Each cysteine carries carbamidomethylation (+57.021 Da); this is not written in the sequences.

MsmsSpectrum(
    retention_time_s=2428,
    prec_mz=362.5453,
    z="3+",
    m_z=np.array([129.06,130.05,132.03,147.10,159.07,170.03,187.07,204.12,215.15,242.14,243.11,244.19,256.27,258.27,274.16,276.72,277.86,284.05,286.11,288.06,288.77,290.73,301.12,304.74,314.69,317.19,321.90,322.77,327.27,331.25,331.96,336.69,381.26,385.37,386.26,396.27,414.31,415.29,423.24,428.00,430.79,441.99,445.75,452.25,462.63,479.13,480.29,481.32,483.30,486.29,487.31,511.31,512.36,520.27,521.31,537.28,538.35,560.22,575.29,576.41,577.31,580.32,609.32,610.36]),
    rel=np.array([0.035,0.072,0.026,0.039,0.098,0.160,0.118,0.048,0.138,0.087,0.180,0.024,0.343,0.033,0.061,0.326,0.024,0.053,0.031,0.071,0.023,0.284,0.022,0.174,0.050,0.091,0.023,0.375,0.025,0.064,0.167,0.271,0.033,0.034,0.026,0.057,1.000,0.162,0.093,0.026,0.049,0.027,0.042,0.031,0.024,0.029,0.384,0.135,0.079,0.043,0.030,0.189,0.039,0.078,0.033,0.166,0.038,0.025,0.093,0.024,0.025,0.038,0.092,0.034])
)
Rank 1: QERARLQGK
Confidence: 99%
Calculated mass: 1084.6101 Da; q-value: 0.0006
Fragment matches: 147.10 -> y1, 187.07 -> y2-NH3, 204.12 -> y2, 243.11 -> b4^2, 331.96 -> y3, 336.69 -> y6^2, 414.31 -> b3, 415.29 -> b3 13C

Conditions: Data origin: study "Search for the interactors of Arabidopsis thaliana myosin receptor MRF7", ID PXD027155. The sample comes from Arabidopsis thaliana. Protease for the digest: trypsin. Spectra were recorded on LTQ Orbitrap Velos using CID fragmentation. Fragment tolerance: 0.5 m/z.